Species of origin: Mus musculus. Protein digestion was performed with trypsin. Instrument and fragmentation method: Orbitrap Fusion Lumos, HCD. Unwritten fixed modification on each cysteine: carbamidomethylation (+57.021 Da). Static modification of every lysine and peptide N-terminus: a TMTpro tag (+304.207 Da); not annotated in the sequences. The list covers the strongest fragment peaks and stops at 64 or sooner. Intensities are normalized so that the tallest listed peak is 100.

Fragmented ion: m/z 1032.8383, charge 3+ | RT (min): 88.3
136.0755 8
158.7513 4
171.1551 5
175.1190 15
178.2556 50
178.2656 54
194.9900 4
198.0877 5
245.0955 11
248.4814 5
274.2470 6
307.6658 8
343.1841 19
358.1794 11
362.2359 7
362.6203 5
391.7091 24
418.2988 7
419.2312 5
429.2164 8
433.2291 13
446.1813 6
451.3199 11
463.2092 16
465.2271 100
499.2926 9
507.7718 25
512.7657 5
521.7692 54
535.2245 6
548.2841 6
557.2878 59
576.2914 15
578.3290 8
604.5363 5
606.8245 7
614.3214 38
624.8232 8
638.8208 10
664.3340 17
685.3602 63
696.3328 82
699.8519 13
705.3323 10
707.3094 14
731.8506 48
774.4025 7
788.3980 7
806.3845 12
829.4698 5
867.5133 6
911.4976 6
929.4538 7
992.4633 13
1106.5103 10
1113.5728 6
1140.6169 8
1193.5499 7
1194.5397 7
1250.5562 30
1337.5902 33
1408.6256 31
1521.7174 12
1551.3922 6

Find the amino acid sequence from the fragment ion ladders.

A neutral mass of 3095.493 Da follows from the precursor at m/z 1032.8383 with charge 3+.

We read the y series from the C-terminus, starting from water plus a proton (19.018):
y1 175.1190: +156.1012 = R
y3 463.2092: +288.0902 = maybe C(+57.02) + Q; order not shown
y4 576.2914: +113.0822 = L/I
y5 705.3323: +129.0409 = E
y6 806.3845: +101.0522 = T
y7 992.4633: +186.0788 = W
y8 1106.5103: +114.0470 = N
y9 1193.5499: +87.0396 = S
y10 1250.5562: +57.0063 = G
y11 1337.5902: +87.0340 = S
y12 1408.6256: +71.0354 = A
y13 1521.7174: +113.0918 = L/I
From: last y ion; to: whole peptide (MH+); difference: 1574.78 = a gap, left open

b series, reading in from the N-terminus, initial value a proton (1.007):
b1 362.2359: +361.2286 = G with the terminal +304.21
b2 499.2926: +137.0567 = H
b3 614.3214: +115.0288 = D
b4 685.3602: +71.0388 = A
b6 929.4538: +244.0936 = maybe M(+15.99) + P; order not shown
b8 1113.5728: +184.1190 = maybe A + L/I; order not shown

Given the precursor mass, the b ion at 1113.5728 and the y ion at 1521.7174 break bonds that are 462.22 apart: a gap, left open

These singly charged ions give only part of the sequence: GHDA[244.0936][184.1190][462.22]LASGSNWTEL[288.0902]R. L = Leu or Ile.

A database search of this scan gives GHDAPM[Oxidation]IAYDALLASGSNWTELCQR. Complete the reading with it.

PM[Oxidation] weighs 244.088, for the gap of 244.0936.
IA weighs 184.121, for the gap of 184.1190.
YDAL weighs 462.211, for the gap of 462.22.
C[Carbamidomethyl]Q weighs 288.089, for the gap of 288.0902.
Peptide mass: 3095.477 Da (calculated).

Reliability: firm, 99%
Identified fragments: 175.12: y1, 463.21: y3, 576.29: y4, 705.33: y5, 806.38: y6, 992.46: y7, 1106.51: y8, 1193.55: y9, 1250.56: y10, 1337.59: y11, 1408.63: y12, 1521.72: y13, 362.24: b1, 499.29: b2, 614.32: b3, 307.67: b3²⁺, 685.36: b4, 343.18: b4²⁺, 391.71: b5²⁺, 929.45: b6, 465.23: b6²⁺, 521.77: b7²⁺, 1113.57: b8, 557.29: b8²⁺, 638.82: b9²⁺, 696.33: b10²⁺, 731.85: b11²⁺, 788.40: b12²⁺, 446.18: y3-NH3, 512.77: b7-H2O²⁺, 548.28: b8-H2O²⁺, 245.10: internal-PM[Oxidation], 358.18: internal-PM[Oxidation]I, 429.22: internal-APM[Oxidation]I, 707.31: internal-PM[Oxidation]IAYD, 136.08: immonium Y